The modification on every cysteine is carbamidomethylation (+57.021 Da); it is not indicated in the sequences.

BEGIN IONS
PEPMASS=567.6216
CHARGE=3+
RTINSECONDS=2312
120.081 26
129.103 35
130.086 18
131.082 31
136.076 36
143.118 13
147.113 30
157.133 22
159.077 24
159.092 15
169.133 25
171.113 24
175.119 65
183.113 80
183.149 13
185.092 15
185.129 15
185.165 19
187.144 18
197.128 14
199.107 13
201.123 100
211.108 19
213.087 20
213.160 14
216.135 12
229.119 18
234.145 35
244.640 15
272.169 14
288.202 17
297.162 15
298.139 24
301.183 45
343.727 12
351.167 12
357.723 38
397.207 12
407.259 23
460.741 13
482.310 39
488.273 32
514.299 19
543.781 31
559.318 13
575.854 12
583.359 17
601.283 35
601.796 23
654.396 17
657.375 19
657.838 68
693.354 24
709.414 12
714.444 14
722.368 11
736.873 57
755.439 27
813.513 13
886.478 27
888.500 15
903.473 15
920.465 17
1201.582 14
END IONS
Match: EVSALDIQREYYSK (prob. 99%)
Molecular formula: C75H117N19O26
Calculated monoisotopic mass: 1699.8417 Da
Matched intensity: 35%
Backbone bonds with an ion: 8 of 13
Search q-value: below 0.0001
Protein: Pup--protein ligase (pafA, Q0RLT2)
What each peak is: 129.103 y1-H2O; 130.086 y1-NH3; 136.076 imm. Y; 147.113 y1; 199.107 y3++; 201.123 a2; 211.108 b2-H2O; 216.135 y2-H2O; 229.119 b2; 234.145 y2; 298.139 b3-H2O; 397.207 y3; 543.781 y8++; 657.838 y10++; 693.354 y11++; 736.873 y12++; 1201.582 y9

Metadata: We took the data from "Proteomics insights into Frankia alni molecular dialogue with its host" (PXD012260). Sample organism: Frankia alni ACN14a. Sample conditions: strain: ACN14a. The protease here was trypsin. Instrument for these spectra: Q Exactive.